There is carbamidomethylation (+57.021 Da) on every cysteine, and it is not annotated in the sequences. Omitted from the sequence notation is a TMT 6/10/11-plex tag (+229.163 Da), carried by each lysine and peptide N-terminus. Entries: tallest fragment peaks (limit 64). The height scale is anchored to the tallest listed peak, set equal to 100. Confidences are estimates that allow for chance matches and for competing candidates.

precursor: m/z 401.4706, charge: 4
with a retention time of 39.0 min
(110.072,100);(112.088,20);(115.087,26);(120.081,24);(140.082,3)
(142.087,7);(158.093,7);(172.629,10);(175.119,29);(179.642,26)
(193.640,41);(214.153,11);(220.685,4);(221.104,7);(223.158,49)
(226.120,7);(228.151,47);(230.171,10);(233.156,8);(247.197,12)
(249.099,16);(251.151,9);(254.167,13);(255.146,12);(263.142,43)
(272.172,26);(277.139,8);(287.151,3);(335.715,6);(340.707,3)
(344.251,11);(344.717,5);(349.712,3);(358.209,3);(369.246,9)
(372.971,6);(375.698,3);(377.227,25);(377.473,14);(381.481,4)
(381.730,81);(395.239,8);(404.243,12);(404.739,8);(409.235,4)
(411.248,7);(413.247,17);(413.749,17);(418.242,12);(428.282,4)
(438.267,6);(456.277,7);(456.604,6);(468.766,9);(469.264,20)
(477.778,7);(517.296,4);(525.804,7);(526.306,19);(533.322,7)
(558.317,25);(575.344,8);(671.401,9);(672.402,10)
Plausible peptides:
* RS(+79.97)PQHLFRPR (prob. 99%)
Modifications: phosphorylation on S2; Elemental formula: C65[13C]4H113N23[15N]O18P; Theoretical neutral mass: 1601.8507 Da; Precursor mass error: +1.6 ppm; Explained intensity: 51%; Bonds covered: 7 of 9; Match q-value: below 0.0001; Source protein: Adenylate cyclase type 2 (Adcy2, Q80TL1)
Labelled peaks: {"H immonium": 110.07, "internal HL-CO": 223.16, "b2-H3PO4^2": 228.15, "b1^2": 193.64, "y1": 175.12, "y2": 272.17, "y4-NH3": 558.32, "F immonium": 120.08, "R-NH3 immonium": 112.09, "y6^2+i": 413.75, "y6^2": 413.25, "y2-NH3": 255.15, "whole tag": 230.17, "y7-NH3^2": 468.77, "y5-NH3": 671.40, "internal HL": 251.15, "b2^2": 277.14, "y4": 575.34, "y8^2": 525.80, "y1-NH3": 158.09, "y3-NH3": 411.25, "internal PQ": 226.12, "y5^2": 344.72, "b5-H3PO4^2": 409.24, "b4-H3PO4^2": 340.71}

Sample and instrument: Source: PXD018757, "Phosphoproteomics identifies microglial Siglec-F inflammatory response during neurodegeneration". The sample is from Mus musculus. Experimental condition: method: TMT labelled, phosphopeptide enrichment, LC-MS/MS. Digested with trypsin. Peptide fragmentation: HCD.